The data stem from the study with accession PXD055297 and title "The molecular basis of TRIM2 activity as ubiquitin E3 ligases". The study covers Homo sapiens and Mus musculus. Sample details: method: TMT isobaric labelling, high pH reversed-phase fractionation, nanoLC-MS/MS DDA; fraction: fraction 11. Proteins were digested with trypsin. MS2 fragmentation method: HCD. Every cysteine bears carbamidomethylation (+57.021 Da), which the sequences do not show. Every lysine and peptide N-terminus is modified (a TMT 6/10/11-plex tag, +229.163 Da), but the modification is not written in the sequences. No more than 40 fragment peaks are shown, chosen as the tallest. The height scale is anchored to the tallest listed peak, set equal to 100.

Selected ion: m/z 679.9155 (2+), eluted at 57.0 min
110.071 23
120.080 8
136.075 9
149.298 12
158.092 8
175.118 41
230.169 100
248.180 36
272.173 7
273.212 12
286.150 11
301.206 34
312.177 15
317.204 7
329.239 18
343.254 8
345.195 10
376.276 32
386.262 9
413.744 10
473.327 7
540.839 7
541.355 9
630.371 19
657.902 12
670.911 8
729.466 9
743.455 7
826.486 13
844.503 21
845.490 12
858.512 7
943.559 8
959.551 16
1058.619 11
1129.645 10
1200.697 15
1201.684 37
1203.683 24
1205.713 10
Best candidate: AVTELTVIQR
ID confidence: 99%
Molecular formula: C57[13C]4H108N15[15N]O18 | Calculated mass: 1357.8132 Da | Cleavages seen: 8 of 9 | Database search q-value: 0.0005 | Stretches of unproven order: I8-Q9
Fragment ions:
- y1+, 175.118
- y6+, 729.466
- y7+, 858.512
- y8+, 959.551
- y9+, 1058.619
- b1+, 301.206
- b4+, 630.371
- b5+, 743.455
- b6+, 844.503
- b7+, 943.559
- y1-NH3+, 158.092
- y2-NH3+, 286.150
- b6-H2O+, 826.486
- a1+, 273.212
- a3+, 473.327
- precursor-H2O++, 670.911
- cleaved tag, 230.169